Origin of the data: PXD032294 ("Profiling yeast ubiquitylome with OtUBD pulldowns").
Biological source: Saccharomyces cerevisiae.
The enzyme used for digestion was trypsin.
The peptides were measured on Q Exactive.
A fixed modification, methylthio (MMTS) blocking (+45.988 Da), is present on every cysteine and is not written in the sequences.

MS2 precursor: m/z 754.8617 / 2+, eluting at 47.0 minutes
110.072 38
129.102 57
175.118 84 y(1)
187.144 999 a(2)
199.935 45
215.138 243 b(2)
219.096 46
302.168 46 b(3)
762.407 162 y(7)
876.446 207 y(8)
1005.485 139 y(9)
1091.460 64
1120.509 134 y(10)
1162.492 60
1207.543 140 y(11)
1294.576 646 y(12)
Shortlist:
#1 TISSDENSNSSVIR, firm, 99%
Modifications: none
Molecular formula: C59H101N19O27
Explained intensity: 90%
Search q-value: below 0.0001
Protein match: Uncharacterized protein IRC8 (IRC8, P47046)
Residues: 218-231
Taxon: Saccharomyces cerevisiae
Observed mass: 1507.709 Da